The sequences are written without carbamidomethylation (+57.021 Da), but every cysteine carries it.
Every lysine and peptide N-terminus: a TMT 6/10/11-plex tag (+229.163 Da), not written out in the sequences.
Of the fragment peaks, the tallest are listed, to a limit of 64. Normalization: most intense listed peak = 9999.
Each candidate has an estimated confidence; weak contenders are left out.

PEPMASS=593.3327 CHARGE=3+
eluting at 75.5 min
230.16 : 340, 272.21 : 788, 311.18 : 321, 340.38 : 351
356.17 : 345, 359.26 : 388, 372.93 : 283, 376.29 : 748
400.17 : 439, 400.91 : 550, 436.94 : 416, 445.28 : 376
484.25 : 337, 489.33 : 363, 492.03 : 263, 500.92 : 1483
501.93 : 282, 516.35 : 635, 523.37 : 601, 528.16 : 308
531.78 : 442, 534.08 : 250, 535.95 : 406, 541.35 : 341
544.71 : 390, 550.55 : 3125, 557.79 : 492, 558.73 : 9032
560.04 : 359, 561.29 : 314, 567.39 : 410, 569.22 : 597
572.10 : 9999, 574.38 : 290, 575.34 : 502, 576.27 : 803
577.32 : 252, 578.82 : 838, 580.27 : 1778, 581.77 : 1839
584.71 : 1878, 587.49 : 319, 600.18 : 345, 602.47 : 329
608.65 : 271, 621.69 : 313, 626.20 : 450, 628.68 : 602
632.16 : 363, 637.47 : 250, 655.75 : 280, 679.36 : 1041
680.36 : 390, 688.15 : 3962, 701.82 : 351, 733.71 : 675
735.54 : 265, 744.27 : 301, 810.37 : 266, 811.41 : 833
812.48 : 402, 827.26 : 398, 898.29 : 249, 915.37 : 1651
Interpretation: AGSEGLQQVVGM[+15.9949]K [90%]
Formula: C70[13C]8H134N18[15N]2O24S
Error: -2.6 ppm
Backbone bonds with an ion: 7 of 12
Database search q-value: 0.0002
Protein match: Immunity-related GTPase family Q protein (IRGQ, Q8WZA9)
Residues whose order the peaks leave open: A1-S3, E4-L6
Matched peaks: y1 (376.29), b3 (445.28), b8++ (500.92), y2 (523.37), b9++ (550.55), y3 (580.27), y4 (679.36), y4 isotope (680.36), b6 (744.27)

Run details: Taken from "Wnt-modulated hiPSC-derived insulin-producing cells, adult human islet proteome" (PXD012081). The sample derives from Homo sapiens. Recorded for this sample: run type: fraction series; material: hiPSC-derived pancreatic endocrine cells and adult pancreatic islets (mixed in TMT pool); extract: basic pH reversed-phase peptide fraction. Protein cleavage by trypsin. Acquisition: CID on Orbitrap Fusion. MS2 resolution: low (0.5 m/z tolerance).